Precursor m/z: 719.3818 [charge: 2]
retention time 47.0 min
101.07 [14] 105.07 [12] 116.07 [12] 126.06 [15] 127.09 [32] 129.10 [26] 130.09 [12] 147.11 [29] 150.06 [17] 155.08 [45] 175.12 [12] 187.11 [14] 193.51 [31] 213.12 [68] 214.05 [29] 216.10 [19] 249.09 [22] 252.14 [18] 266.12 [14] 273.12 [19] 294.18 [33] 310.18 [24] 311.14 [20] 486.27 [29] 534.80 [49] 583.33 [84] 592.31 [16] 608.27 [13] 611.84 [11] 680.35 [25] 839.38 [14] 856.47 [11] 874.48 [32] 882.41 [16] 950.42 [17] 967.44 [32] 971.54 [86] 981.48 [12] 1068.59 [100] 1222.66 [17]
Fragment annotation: 101.07: imm(Q), 116.07: y1, 127.09: int. GP-CO, 155.08: int. GP, 213.12: y2, 216.10: b2, 252.14: int. GPP, 273.12: b3, 310.18: y3, 486.27: y10²⁺, 534.80: y11²⁺, 583.33: y12²⁺, 592.31: y6, 611.84: y13²⁺, 874.48: y9, 971.54: y10, 1068.59: y11, 1222.66: y13
ID: SQGPPPPGKPQGPPP
How sure: 99%
Formula: C65H100N18O19
Intensity explained: 61%
Bond coverage: 9 of 14

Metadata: The sample material stems from Homo sapiens. Peptides were fragmented with HCD.